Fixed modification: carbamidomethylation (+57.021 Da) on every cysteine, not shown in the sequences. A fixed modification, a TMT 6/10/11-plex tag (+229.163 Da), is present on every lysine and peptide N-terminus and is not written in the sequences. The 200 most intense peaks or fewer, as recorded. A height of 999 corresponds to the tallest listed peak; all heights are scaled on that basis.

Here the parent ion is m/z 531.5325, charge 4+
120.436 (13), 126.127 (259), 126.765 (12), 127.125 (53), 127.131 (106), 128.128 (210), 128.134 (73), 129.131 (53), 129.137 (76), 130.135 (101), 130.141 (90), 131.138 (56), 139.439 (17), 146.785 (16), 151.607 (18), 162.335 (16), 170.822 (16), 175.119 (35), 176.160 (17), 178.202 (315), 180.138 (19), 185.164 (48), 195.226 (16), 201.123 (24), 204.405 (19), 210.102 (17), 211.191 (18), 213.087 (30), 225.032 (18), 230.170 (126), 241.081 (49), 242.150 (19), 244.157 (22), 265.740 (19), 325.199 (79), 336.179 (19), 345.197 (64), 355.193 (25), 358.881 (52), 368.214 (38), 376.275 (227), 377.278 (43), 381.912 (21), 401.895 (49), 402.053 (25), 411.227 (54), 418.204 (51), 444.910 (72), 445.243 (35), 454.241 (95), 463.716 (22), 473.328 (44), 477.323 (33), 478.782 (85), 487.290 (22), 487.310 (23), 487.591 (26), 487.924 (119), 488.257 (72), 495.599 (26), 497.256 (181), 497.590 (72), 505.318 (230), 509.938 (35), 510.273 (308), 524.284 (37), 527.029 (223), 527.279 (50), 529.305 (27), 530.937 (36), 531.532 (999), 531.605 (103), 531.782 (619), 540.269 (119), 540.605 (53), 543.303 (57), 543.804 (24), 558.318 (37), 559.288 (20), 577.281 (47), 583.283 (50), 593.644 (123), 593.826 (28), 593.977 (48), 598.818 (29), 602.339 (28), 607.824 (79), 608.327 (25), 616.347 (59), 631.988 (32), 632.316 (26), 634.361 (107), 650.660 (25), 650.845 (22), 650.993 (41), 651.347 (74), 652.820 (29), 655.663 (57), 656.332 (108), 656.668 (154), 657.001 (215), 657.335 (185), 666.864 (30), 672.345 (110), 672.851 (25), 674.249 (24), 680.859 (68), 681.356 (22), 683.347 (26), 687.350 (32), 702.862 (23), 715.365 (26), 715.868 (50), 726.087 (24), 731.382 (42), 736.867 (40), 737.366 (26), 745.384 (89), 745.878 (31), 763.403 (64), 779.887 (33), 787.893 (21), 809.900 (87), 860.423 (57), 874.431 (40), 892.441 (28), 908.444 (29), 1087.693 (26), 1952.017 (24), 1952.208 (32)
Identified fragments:
376.275	y1 +K
505.318	y2 +E
634.361	y3 +E
763.403	y4 +E
892.441	y5 +E
593.644	y10^3
345.197	b1 +N(+0.98)
487.290	b4^2 +KRD
325.199	b4^3
368.214	b5^3 +E
411.227	b6^3 +E
680.859	b7^2 +E
454.241	b7^3
745.384	b8^2 +E
497.256	b8^3
809.900	b9^2 +E
540.269	b9^3
583.283	b10^3 +E
487.310	y2-H2O
244.157	y2-H2O^2
616.347	y3-H2O
478.782	b4-NH3^2
543.303	b5-NH3^2
607.824	b6-NH3^2
672.345	b7-NH3^2
736.867	b8-NH3^2
527.029	precursor-H2O^4
527.279	precursor-NH3^4
531.532	precursor^4
230.170	tag ion
126.127	reporter ion
127.125	reporter ion
127.131	reporter ion
128.128	reporter ion
128.134	reporter ion
129.131	reporter ion
129.137	reporter ion
130.135	reporter ion
130.141	reporter ion
131.138	reporter ion
377.278	y1 M+1
497.590	b8^3 M+1
531.782	precursor^4 M+1
540.605	b9^3 M+1
543.804	b5-NH3^2 M+1
593.977	y10^3 M+1
608.327	b6-NH3^2 M+1
672.851	b7-NH3^2 M+1
681.356	b7^2 M+1
737.366	b8-NH3^2 M+1
Candidate: N(+0.98)KRDEEEEEEK, confident, 99%
Modified residues: deamidation on N1
Formula: C80[13C]12H150N19[15N]3O34
Monoisotopic mass: 2122.0998 Da
Bond coverage: 8 of 10
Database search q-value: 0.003
Species: Mus musculus
Stretches of unproven order: K2-D4

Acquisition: The sample material stems from Mus musculus. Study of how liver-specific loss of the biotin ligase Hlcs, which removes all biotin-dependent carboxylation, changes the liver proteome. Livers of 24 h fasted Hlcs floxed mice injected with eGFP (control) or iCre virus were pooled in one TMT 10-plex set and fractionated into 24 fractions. Sample conditions: run type: fraction series; material: liver; genotype: Hlcs floxed; time: 24 h fasted; tmt mix: eGFP-injected control and iCre-injected Hlcs liver knockout; fraction: 12. Protease used: trypsin. Precursors were fragmented using HCD; instrument: Orbitrap Fusion Lumos.